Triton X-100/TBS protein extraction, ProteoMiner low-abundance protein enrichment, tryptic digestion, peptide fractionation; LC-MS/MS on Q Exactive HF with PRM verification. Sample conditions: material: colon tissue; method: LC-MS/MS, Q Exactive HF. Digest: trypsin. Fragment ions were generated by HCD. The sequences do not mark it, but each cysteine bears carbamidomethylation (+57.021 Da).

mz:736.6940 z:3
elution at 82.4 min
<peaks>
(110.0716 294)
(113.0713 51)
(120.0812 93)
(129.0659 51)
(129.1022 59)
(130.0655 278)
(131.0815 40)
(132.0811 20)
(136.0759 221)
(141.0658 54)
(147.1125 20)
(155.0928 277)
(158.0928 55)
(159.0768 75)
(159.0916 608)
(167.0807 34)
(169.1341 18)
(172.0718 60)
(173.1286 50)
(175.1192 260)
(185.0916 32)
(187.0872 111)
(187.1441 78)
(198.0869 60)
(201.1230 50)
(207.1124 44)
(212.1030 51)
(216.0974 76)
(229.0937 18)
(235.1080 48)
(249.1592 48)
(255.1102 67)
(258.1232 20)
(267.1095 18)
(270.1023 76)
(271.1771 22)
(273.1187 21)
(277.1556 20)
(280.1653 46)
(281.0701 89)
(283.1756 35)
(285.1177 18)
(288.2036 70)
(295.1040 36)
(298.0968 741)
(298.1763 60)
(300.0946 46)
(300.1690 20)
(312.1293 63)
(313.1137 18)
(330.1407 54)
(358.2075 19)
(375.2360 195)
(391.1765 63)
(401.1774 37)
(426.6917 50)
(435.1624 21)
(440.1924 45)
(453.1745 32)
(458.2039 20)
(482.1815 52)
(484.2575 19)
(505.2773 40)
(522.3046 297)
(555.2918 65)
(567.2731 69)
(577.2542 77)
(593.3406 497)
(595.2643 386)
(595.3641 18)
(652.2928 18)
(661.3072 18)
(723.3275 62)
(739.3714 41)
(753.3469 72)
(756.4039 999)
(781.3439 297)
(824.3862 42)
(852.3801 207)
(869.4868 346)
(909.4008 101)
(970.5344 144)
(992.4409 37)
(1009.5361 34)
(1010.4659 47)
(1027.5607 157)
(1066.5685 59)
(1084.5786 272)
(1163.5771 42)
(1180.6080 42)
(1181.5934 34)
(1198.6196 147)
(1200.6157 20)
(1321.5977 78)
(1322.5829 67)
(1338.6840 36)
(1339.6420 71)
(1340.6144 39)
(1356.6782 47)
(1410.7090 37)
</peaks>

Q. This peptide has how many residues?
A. 20 amino acid residues.

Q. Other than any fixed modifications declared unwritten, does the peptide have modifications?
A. No modification to report.

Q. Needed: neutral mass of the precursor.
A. 2207.060 Da, calculated as (m/z − 1.00728) × 3.

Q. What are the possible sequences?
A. HCPSLWAGTNGGTIYAFSLR - confident, 99%

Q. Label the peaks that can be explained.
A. 110.07 H immonium, 120.08 F immonium, 129.07 int. AG, 131.08 int. GT-CO, 136.08 Y immonium, 141.07 int. GT-H2O, 158.09 y1-NH3, 159.08 int. GT, 159.09 W immonium, 167.08 int. PS-H2O, 172.07 int. NG, 173.13 int. SL-CO, 175.12 y1, 185.09 int. PS, 198.09 int. TN-H2O, 201.12 int. SL, 207.11 int. YA-CO, 216.10 int. TN, 229.09 int. NGG, 235.11 int. YA, 249.16 int. IY-CO, 255.11 int. GTN-H2O, 258.12 int. WA, 270.10 a2, 271.18 y2-NH3, 273.12 int. GTN, 277.16 int. IY, 280.17 int. PSL-H2O, 288.20 y2, 298.10 b2, 298.18 int. PSL, 300.17 int. LW, 330.14 int. GTNG, 358.21 y3-NH3, 375.24 y3, 391.18 b6++, 426.69 b7++, 458.20 int. CPSL, 482.18 b4, 484.26 int. PSLW, 505.28 y4-NH3, 522.30 y4, 555.29 int. PSLWA, 567.27 a5, 577.25 b5-H2O, 593.34 y5, 595.26 b5, 739.37 y6-NH3, 753.35 a6, 756.40 y6, 781.34 b6, 824.39 a7, 852.38 b7, 869.49 y7, 909.40 b8, 970.53 y8, 992.44 b9-H2O, 1009.54 y9-H2O, 1027.56 y9, 1066.57 y10-H2O, 1084.58 y10, 1180.61 y11-H2O, 1181.59 y11-NH3, 1198.62 y11, 1338.68 y13-H2O, 1356.68 y13, 1410.71 y14-NH3

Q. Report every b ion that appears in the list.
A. b2, b4, b5, b6, b7 and b8.

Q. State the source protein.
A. LLGL scribble cell polarity complex component 2 (LLGL2, Q6P1M3), residues 729 to 748.

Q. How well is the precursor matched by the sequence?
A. Error in ppm: +0.9 (calculated m/z 736.6933).